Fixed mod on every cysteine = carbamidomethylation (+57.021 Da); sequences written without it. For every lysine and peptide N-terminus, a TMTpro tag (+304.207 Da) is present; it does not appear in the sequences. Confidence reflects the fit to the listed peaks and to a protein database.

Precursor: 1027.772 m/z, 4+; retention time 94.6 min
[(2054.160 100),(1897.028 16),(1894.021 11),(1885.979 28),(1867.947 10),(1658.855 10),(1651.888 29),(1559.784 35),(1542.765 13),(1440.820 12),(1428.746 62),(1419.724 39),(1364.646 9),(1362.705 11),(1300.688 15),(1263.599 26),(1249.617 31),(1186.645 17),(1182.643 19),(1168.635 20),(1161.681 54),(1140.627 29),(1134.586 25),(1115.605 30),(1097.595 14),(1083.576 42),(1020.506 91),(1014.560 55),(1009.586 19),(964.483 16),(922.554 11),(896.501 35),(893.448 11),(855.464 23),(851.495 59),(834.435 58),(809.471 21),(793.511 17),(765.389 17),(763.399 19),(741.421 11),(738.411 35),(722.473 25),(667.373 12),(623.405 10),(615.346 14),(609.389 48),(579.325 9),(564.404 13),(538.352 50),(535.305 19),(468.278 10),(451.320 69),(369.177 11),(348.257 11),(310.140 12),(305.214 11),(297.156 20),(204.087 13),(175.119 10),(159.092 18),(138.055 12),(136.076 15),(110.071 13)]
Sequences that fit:
#1 SFQALYTANQMVNICDPAQPETYPAAEALASK [confident, 99%]
Modified residues: only the fixed ones
Formula: C169[13C]14H285N41[15N]4O57S2
Intensity explained: 47%
Bonds covered: 19 of 31
Order taken from the database: S1-Q3, N13-I14, C15-Q19, P20-Y23, P24-A26
Fragment annotation:
136.076 Y immonium
297.156 internal-PAQ
305.214 tag ion
369.177 internal-PAAE
451.320 y1
538.352 y2
609.389 y3
667.373 b3
722.473 y4
738.411 b4
793.511 y5
851.495 b5
922.554 y6
1014.560 b6
1097.595 b7-18
1115.605 b7
1161.681 y9
1168.635 b8-18
1186.645 b8
1300.688 b9
1428.746 b10
1542.765 b11-17
1559.784 b11
1651.888 y13
1658.855 b12
1885.979 b14

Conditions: The sample was prepared from Rattus norvegicus. Sample conditions: material: hippocampus; time: aged (70 weeks old at start); tmt mix: ethanol gavage and water gavage rats; fraction: 17. Digested with trypsin. Acquisition instrument: Q Exactive HF.